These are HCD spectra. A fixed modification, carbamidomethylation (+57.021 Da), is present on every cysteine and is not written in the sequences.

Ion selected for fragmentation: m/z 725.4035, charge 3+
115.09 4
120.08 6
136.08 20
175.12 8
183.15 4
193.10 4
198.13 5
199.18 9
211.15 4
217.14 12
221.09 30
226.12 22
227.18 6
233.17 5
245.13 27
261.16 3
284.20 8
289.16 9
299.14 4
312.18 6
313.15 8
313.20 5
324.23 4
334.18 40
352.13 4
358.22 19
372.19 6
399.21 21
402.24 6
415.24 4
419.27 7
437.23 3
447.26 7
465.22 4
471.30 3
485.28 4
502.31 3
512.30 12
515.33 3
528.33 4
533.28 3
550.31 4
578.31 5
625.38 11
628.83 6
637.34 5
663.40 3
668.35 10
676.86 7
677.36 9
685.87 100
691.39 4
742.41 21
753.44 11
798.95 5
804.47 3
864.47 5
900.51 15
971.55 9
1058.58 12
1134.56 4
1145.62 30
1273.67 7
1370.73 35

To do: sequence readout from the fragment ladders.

Precursor neutral mass is 2173.189 Da (m/z 725.4035, charge state 3+).

y series, read from the C-terminus, beginning at water plus a proton (19.018):
y1 175.12: +156.10 = R
y2 312.18: +137.06 = H
y3 399.21: +87.03 = S
y4 512.30: +113.09 = L/I
y5 625.38: +113.08 = L/I
y6 753.44: +128.06 = Q
y7 900.51: +147.07 = F
y8 971.55: +71.04 = A
y9 1058.58: +87.03 = S
y10 1145.62: +87.04 = S
y11 1273.67: +128.05 = Q
y12 1370.73: +97.06 = P
Gap between the last y ion and the whole peptide (MH+): 803.47 = a stretch that the mass alone does not identify

b series, read from the N-terminus, beginning at a proton (1.007):
b2 221.09: +220.08 = a gap that fits G + Y (order open)
b3 334.18: +113.09 = L/I
b4 447.26: +113.08 = L/I
b5 578.31: +131.05 = M
b6 691.39: +113.08 = L/I

Given the precursor mass, the b ion at 691.39 and the y ion at 1370.73 break bonds that are 113.08 apart: L/I

Reading, N- to C-terminus: {220.08}LLMLLPQSSAFQLLSHR (unresolved stretches are given as masses). Leu and Ile weigh the same, so both are written L.

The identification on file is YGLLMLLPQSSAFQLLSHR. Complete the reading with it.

220.08 = YG (calculated 220.085)
Peptide mass: 2173.172 Da (calculated).

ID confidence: 99%
Ions assigned:
120.08 immonium F
136.08 immonium Y
175.12 y(1)+
183.15 LP-CO internal
193.10 a(2)+
198.13 PQ-CO internal
199.18 LL-CO internal
211.15 LP internal
217.14 LM-CO internal
221.09 b(2)+
226.12 PQ internal
227.18 LL internal
245.13 LM internal
284.20 GLL internal
312.18 y(2)+
313.15 PQS internal
313.20 y(5)++
324.23 LLP internal
334.18 b(3)+
358.22 LLM internal
399.21 y(3)+
415.24 GLLM internal
419.27 a(4)+
447.26 b(4)+
471.30 LLML internal
502.31 FQLL internal
512.30 y(4)+
550.31 a(5)+
578.31 b(5)+
625.38 y(5)+
628.83 y(11)-NH3++
637.34 y(11)++
663.40 a(6)+
676.86 y(12)-H2O++
677.36 y(12)-NH3++
685.87 y(12)++
691.39 b(6)+
742.41 y(13)++
753.44 y(6)+
798.95 y(14)++
864.47 y(15)++
900.51 y(7)+
971.55 y(8)+
1058.58 y(9)+
1145.62 y(10)+
1273.67 y(11)+
1370.73 y(12)+